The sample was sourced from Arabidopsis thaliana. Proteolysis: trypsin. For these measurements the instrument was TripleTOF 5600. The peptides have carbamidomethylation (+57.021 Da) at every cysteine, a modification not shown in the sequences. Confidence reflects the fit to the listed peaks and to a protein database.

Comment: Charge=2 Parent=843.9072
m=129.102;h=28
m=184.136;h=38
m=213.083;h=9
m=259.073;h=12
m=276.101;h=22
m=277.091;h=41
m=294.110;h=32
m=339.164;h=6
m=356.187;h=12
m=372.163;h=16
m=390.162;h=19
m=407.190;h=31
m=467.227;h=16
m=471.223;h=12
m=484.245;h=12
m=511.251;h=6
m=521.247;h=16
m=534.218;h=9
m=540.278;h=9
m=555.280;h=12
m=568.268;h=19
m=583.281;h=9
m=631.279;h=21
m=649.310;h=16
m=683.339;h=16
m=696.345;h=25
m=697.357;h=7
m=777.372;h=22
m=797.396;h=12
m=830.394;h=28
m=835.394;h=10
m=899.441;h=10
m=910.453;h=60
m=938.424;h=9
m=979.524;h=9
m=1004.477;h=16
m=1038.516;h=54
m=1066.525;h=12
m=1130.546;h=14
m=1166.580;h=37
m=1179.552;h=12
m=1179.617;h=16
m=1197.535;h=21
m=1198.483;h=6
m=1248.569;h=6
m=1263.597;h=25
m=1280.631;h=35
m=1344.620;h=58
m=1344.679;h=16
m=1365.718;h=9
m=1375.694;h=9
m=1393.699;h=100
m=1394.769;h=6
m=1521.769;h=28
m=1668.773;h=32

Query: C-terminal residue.
M = methionine.

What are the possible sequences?
- DVKPDQNLQQNLQM(+15.99) - 99%

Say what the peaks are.
b12 at 1393.699; b8 at 910.453; y11 at 1344.620; b9 at 1038.516; b10 at 1166.580; b11 at 1280.631; y2 at 294.110; y3 at 407.190; b13 at 1521.769; b11-NH3 at 1263.597; y2-H2O at 276.101; int PDQNL at 568.268; y3-NH3 at 390.162; y4 at 521.247; b6 at 683.339; y8 at 1004.477; int DQNL at 471.223; b5 at 555.280; precursor-NH3++ at 835.394; a12 at 1365.718; b12-H2O at 1375.694; b12++ at 697.357; b9-NH3++ at 511.251

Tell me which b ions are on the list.
b5, b6, b8, b9, b10, b11, b12 and b13.

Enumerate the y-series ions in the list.
y2, y3, y4, y8 and y11.

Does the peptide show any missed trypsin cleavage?
Count: 0.